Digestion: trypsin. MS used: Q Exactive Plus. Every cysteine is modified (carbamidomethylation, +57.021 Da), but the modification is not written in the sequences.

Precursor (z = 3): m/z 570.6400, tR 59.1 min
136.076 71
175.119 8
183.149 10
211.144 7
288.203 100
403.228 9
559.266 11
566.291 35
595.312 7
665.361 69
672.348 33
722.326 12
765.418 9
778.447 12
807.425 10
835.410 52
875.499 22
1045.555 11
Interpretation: LPWFQYPVIYDIR (0.95)
Modifications: none
Calculated monoisotopic mass: 1708.8977 Da
Precursor error: +0.3 ppm
Intensity explained: 79%
Backbone bonds with an ion: 8 of 12
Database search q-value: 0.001
Observed mass: 1708.898 Da
Order taken from the database: L1-P2, W3-Q5, V8-I9
What each peak is:
y1: 175.119
y2: 288.203
y3: 403.228
y4: 566.291
y6: 778.447
y7: 875.499
b2: 211.144
b5: 672.348
b6: 835.410
a2: 183.149
internal PWFQ: 559.266
internal PWFQY: 722.326
immonium Y: 136.076